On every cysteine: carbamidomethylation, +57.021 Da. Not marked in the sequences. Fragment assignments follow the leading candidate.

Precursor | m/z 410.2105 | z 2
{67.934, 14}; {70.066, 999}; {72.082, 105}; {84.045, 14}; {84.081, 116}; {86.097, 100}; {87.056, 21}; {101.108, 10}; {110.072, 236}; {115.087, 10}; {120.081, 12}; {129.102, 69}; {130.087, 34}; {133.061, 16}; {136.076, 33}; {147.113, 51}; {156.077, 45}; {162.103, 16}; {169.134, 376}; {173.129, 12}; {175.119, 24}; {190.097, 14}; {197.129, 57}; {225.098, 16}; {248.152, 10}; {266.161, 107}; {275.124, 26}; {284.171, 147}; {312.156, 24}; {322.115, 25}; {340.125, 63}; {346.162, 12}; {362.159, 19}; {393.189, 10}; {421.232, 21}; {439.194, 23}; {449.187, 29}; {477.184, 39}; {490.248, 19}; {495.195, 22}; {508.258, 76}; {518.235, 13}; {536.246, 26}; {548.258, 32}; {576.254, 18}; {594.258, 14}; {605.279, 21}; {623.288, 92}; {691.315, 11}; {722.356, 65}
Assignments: 147.11 y1+ | 284.17 y2+ | 421.23 y3+ | 508.26 y4+ | 623.29 y5+ | 722.36 y6+ | 197.13 b2+ | 312.16 b3+ | 536.25 b5+ | 129.10 y1-H2O+ | 130.09 y1-NH3+ | 266.16 y2-H2O+ | 490.25 y4-H2O+ | 605.28 y5-H2O+ | 518.24 b5-H2O+ | 169.13 a2+ | 225.10 SH internal | 275.12 HH internal | 322.12 DSH-H2O internal | 340.13 DSH internal | 362.16 SHH internal | 439.19 VDSH internal | 477.18 DSHH internal | 70.07 immonium P | 72.08 immonium V | 84.08 immonium K-NH3 | 101.11 immonium K | 110.07 immonium H
Peptide call: PVDSHHK (0.99)
Mass error: +3.6 ppm; Bonds covered: 6 of 6; Observed mass: 818.406 Da; Specificity: one end was not made by the enzyme

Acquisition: Peptides were produced with trypsin as the protease. For these measurements the instrument was Q Exactive and fragmentation was done by HCD.